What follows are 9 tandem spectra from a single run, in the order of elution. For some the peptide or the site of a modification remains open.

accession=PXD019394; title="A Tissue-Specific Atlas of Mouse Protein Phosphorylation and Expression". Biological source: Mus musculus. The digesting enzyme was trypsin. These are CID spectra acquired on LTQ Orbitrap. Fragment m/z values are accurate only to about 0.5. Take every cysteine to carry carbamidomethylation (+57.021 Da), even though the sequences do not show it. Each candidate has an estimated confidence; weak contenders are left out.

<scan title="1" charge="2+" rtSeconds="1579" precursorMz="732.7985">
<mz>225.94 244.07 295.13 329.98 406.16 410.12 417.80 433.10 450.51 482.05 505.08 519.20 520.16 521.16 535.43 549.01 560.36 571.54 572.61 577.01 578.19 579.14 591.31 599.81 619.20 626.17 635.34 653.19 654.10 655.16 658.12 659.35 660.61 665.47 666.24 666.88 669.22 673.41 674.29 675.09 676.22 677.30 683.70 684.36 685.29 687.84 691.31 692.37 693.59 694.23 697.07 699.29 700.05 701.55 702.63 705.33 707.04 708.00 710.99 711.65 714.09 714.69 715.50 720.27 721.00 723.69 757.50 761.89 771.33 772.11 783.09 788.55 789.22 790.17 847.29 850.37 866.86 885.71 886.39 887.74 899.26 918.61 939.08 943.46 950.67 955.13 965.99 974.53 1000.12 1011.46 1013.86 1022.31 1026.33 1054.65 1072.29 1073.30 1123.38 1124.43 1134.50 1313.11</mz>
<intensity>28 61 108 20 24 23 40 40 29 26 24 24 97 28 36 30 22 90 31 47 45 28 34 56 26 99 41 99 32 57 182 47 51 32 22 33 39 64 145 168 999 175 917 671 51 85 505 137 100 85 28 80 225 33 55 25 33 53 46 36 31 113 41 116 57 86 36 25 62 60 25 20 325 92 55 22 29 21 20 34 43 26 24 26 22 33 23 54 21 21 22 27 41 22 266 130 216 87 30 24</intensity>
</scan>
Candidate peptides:
1. APGS[Phospho]PGAGNPPGT[Phospho]PK (very high)
Fragment annotation: b3 225.94, y2 244.07, b4-H3PO4 295.13, y4 482.05, b7-H3PO4 520.16, b7-H3PO4 M+1 521.16, y6-H3PO4 578.19, y5 579.14, y6-H2O 658.12, b8 675.09, y6 676.22, y6 M+1 677.30, p-H3PO4(2+) 683.70, b9-H3PO4 691.31, b9-H3PO4 M+1 692.37, p-H2O(2+) 723.69, b9 789.22, y7 790.17, y8 847.29, b12-H2O 1022.31, y11 1072.29, y11 M+1 1073.30, b13-H3PO4 1123.38, b13-H3PO4 M+1 1124.43

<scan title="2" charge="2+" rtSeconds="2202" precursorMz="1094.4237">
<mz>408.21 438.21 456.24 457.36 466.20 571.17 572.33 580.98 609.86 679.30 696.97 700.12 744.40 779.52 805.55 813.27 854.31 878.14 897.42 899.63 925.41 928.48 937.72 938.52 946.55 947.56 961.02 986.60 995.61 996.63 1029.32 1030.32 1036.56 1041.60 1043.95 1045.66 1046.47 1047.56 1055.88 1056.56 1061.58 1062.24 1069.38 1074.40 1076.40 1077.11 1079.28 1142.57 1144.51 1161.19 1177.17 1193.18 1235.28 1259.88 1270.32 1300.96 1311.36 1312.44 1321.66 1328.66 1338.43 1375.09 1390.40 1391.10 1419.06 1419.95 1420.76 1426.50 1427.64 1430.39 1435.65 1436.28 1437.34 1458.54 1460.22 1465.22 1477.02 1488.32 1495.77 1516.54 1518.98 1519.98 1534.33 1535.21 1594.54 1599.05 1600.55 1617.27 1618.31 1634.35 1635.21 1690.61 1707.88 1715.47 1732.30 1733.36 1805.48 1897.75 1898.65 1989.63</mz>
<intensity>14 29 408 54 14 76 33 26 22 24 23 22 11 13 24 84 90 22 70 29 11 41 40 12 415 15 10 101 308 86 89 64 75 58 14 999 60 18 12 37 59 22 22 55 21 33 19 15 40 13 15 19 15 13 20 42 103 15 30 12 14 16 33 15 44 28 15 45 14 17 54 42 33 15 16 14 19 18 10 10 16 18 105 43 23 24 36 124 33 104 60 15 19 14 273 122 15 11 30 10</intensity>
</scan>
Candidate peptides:
1. VVPSPDS[Phospho]DS[Phospho]DTDLEDPSPR (low)
2. VVPS[Phospho]PDSDS[Phospho]DTDLEDPSPR (low)
The site of the modification is ambiguous.
Fragment annotation (first sequence): y4-H2O 438.21, y4 456.24, y4 M+1 457.36, y5 571.17, y5 M+1 572.33, y6 700.12, y7 813.27, y15-H3PO4(2+) 854.31, y8 928.48, y16-H2O(2+) 937.72, y16(2+) or y17-H3PO4(2+) 946.55, y17-H2O(2+) or y17-NH3(2+) 986.60, y17(2+) or y18-H3PO4(2+) 995.61, y9 1029.32, y9 M+1 1030.32, p-H3PO4(2+) 1045.66, y10 1144.51, y11 1311.36, y11 M+1 1312.44, b13-H3PO4 1390.40, y12 1426.50, y12 M+1 1427.64, b14 1617.27, b14 M+1 1618.31, b15-H3PO4 1634.35, b15-H3PO4 M+1 1635.21, b15 1732.30, b15 M+1 1733.36, b17-H2O 1898.65

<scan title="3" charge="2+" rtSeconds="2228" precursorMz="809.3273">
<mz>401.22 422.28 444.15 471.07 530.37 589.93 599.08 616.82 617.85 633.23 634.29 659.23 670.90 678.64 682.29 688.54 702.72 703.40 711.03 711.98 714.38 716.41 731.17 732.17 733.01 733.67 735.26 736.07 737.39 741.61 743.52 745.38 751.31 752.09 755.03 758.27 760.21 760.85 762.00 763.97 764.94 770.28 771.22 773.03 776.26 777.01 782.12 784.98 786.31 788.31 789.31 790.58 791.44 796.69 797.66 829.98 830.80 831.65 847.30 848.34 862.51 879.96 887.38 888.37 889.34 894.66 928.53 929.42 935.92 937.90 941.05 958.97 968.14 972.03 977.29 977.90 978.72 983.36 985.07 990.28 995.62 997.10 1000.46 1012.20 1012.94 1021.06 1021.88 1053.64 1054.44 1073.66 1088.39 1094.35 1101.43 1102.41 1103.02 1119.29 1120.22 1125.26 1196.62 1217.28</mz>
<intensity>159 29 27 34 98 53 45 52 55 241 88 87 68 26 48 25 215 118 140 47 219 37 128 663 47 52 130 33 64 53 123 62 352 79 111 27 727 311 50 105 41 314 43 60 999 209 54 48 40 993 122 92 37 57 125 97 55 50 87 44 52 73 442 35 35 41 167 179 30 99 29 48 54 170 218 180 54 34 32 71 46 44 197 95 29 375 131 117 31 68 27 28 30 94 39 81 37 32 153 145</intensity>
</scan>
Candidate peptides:
1. S[Phospho]SS[Phospho]PVLVEEEPER (moderate)
2. SS[Phospho]S[Phospho]PVLVEEEPER (very low)
The site of the modification is ambiguous.
Fragment annotation (first sequence): y3 401.22, y4 530.37, b6-H3PO4 633.23, b6-H3PO4 M+1 634.29, y5 659.23, b6 731.17, b7-H3PO4 732.17, b7-H3PO4 M+1 733.01, p-H3PO4(2+) 760.21, y6 788.31, y6 M+1 789.31, y7 887.38, y7 M+1 888.37, y8 1000.46, b9 1088.39, y10 1196.62, b10 1217.28

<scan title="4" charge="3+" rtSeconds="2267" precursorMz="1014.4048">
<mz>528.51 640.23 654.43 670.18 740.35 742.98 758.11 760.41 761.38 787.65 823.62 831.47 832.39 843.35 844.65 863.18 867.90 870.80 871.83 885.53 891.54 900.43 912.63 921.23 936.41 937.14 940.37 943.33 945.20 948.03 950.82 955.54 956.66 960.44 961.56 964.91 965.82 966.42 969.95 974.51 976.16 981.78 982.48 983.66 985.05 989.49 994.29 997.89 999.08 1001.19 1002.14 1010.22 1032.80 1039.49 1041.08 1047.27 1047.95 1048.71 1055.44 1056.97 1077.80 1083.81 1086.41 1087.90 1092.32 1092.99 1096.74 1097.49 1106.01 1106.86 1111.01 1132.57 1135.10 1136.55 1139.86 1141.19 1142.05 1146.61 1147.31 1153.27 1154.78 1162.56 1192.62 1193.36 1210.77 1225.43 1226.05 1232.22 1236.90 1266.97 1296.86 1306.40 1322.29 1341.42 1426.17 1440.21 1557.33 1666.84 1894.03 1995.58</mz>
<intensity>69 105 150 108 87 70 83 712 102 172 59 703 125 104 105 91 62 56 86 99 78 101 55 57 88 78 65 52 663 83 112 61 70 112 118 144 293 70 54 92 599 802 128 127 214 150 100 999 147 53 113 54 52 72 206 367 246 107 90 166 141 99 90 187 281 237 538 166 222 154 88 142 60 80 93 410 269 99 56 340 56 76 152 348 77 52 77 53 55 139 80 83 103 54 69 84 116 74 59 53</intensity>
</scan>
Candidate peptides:
1. ATNLAGETES[Phospho]VS[Phospho]DCADNVSEAPATSEQK (moderate)
2. ATNLAGET[Phospho]ESVS[Phospho]DCADNVSEAPATSEQK (very low)
The site of the modification is ambiguous.
Fragment annotation (first sequence): b7-NH3 640.23, b8-H2O 740.35, y7 760.41, y7 M+1 761.38, y8 831.47, y8 M+1 832.39, b16(2+) 891.54, y17(2+) 945.20, y9 960.44, p-H3PO4(3+) 981.78, y18(2+) 994.29, b18(2+) 997.89, y10 1047.27, b11-H3PO4 1055.44, b20-H3PO4(2+) 1056.97, y19(2+) 1077.80, b21-H3PO4(2+) 1092.32, b20-H2O(2+) 1096.74, b20(2+) 1106.01, b21-H2O(2+) 1132.57, b11-NH3 1136.55, b22-H3PO4(2+) or b21(2+) 1141.19, y11 1146.61, b11 1153.27, y21(2+) 1193.36, b23(2+) 1225.43, y23-H3PO4(2+) 1236.90, b24-H2O(2+) 1266.97, y26-H2O(2+) 1426.17, b15 1666.84

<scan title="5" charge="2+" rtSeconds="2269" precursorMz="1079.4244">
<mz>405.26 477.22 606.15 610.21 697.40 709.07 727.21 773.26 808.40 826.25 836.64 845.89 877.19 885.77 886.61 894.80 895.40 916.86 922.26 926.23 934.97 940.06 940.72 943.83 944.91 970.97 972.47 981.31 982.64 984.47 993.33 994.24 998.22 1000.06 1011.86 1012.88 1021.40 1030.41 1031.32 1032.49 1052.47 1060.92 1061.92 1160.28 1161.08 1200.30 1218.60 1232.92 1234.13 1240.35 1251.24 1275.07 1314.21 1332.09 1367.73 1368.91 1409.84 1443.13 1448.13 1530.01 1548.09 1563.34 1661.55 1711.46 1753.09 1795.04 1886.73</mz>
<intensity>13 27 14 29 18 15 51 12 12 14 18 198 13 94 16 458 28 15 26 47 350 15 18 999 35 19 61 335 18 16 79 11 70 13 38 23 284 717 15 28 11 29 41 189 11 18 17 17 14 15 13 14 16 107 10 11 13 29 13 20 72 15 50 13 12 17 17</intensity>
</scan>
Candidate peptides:
1. TAVPQLSEGDGYS[Phospho]S[Phospho]ENTSR (moderate)
2. TAVPQLSEGDGYS[Phospho]SENTS[Phospho]R (very low)
The site of the modification is ambiguous.
Fragment annotation (first sequence): y4 477.22, b6 610.21, y15-H3PO4(2+) 845.89, y16-H3PO4(2+) 894.80, y7-H2O 922.26, y16-H2O(2+) 934.97, y16(2+) 943.83, b10-NH3 981.31, y17(2+) 993.33, b10 998.22, p-H3PO4(2+) 1030.41, y9 1160.28, y11 1332.09, y12-H2O 1443.13, y13 1548.09, y14-H3PO4 1563.34, y14 1661.55

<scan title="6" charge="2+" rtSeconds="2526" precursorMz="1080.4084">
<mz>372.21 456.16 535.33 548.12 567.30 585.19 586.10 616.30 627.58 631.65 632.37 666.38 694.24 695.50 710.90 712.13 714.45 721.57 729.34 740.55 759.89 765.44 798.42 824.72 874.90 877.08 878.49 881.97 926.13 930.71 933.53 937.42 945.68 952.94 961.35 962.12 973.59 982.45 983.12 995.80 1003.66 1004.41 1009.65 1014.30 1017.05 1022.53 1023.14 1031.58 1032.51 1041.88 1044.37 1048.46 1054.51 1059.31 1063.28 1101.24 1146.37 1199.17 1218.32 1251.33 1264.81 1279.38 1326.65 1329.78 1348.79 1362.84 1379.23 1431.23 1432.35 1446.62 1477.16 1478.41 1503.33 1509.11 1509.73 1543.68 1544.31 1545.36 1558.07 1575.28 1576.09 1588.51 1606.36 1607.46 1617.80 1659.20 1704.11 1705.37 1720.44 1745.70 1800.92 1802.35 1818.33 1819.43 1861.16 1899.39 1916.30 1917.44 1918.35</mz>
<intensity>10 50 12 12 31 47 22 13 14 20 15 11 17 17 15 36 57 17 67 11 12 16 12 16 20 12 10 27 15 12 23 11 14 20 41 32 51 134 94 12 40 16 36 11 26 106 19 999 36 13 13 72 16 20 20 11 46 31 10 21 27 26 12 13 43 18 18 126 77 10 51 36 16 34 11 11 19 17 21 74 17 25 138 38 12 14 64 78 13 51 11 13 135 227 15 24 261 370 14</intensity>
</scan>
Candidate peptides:
1. GLEDSNIS[Phospho]YGS[Phospho]YEEPDPK (high)
Fragment annotation: y4 456.16, y5-H2O 567.30, y5 585.19, y5 M+1 586.10, b7-NH3 712.13, y6 714.45, b7 729.34, b8-H3PO4 798.42, y15-H3PO4(2+) 881.97, b9-H3PO4 961.35, p-H3PO4(2+) 1031.58, b9 1059.31, y11 1431.23, y11 M+1 1432.35, b13 1575.28, b13 M+1 1576.09, b14-H3PO4 1606.36, b14-H3PO4 M+1 1607.46, y14 1745.70, b16-H3PO4 1818.33, b16-NH3 1899.39, b16 1916.30, b16 M+1 1917.44

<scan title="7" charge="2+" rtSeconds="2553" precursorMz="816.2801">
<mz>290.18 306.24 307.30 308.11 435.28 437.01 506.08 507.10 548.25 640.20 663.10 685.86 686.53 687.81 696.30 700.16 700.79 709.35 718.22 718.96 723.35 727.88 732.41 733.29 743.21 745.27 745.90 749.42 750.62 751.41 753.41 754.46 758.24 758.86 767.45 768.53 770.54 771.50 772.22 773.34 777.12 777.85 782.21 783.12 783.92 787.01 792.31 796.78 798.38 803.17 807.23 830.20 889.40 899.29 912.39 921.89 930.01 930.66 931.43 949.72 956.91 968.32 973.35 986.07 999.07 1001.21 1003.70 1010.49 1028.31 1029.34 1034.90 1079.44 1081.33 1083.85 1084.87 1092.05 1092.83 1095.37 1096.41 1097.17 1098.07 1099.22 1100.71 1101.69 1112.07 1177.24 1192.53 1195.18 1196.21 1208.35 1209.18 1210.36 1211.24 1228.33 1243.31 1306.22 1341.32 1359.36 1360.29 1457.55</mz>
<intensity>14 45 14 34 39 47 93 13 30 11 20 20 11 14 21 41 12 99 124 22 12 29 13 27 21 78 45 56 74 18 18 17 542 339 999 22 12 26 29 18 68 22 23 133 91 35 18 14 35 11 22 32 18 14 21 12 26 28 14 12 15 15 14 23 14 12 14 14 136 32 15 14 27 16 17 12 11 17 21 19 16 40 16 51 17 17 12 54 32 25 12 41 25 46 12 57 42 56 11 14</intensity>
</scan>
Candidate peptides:
1. FCES[Phospho]PTS[Phospho]DLEMR (low)
2. FCES[Phospho]PT[Phospho]SDLEMR (very low)
The site of the modification is ambiguous.
Fragment annotation (first sequence): y2 306.24, b2 308.11, y3 435.28, b3 437.01, b4-H3PO4 506.08, b4-H3PO4 M+1 507.10, y4 548.25, p-H3PO4(2+) 767.45, p-H2O(2+) 807.23, y6 830.20, b8-H3PO4 986.07, y8 1028.31, y8 M+1 1029.34, b9-H3PO4 1099.22, y9 1195.18, y9 M+1 1196.21, b10-H3PO4 1228.33, y10-H2O 1306.22, b11-H3PO4 1359.36, b11-H3PO4 M+1 1360.29

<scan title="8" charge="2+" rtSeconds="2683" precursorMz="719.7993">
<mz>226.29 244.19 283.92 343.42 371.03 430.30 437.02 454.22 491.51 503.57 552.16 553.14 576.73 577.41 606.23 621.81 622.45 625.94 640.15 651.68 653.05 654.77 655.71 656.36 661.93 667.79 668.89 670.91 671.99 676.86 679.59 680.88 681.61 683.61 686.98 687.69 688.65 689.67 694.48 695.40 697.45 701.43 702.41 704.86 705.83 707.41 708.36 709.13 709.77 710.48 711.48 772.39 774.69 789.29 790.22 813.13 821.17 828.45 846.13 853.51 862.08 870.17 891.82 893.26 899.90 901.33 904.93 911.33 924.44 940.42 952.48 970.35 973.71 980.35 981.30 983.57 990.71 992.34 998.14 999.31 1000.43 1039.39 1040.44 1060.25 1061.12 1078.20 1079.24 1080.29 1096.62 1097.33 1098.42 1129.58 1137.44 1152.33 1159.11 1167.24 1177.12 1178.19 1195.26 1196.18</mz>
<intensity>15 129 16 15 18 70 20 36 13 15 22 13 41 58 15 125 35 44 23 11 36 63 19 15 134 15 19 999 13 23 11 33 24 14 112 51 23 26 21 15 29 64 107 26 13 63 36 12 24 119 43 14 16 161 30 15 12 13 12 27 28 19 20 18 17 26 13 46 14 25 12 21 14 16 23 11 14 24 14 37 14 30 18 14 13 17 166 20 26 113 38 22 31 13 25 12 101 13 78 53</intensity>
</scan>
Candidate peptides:
1. TSLS[Phospho]T[Phospho]PDFSVPK (very high)
Fragment annotation: y2 244.19, y4 430.30, b5-H3PO4 552.16, y5 577.41, y10(2+) 625.94, p-H3PO4(2+) 670.91, p-H2O(2+) 710.48, y7 789.29, y7 M+1 790.22, b8-H3PO4 911.33, y8 970.35, y9-H3PO4 1039.39, y9-H3PO4 M+1 1040.44, b10-H3PO4 1097.33, b10-H3PO4 M+1 1098.42, y9 1137.44

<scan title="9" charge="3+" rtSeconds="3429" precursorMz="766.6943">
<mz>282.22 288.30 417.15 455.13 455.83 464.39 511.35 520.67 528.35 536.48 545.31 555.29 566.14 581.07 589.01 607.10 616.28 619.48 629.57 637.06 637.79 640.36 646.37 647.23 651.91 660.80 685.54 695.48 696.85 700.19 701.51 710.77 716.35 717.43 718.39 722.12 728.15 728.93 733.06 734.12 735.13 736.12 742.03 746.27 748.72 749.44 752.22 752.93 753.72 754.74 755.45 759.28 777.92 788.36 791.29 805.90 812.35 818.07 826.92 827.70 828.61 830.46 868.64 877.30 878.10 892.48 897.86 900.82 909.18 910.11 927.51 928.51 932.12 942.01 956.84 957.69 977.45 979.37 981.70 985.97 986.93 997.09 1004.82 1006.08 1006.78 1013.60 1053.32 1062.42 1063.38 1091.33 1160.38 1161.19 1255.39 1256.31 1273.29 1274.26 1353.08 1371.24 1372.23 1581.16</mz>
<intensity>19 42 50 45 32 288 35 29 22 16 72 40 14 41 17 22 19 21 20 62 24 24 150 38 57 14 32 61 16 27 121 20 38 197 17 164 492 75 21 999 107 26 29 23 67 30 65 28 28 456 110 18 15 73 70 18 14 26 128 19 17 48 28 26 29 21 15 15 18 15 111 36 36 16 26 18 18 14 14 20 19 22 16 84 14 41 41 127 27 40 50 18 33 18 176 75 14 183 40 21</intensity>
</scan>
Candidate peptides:
1. EPTPSIAS[Phospho]DIS[Phospho]LPIATQELR (moderate)
2. EPTPS[Phospho]IASDIS[Phospho]LPIATQELR (very low)
3. EPT[Phospho]PSIASDIS[Phospho]LPIATQELR (very low)
The site of the modification is ambiguous.
Fragment annotation (first sequence): y2 288.30, y8(2+) 464.39, y4-NH3 528.35, y4 545.31, y10-H3PO4(2+) 555.29, y5 646.37, y5 M+1 647.23, y6 717.43, y6 M+1 718.39, p-H3PO4(3+) 734.12, y13-H3PO4(2+) 752.93, y14-H3PO4(2+) 788.36, b15(2+) 826.92, y7 830.46, b17-H3PO4(2+) 892.48, y8 927.51, b18-H2O(2+) 997.09, b18(2+) 1006.08, b19-H3PO4(2+) 1013.60, b19(2+) 1062.42, b10 1091.33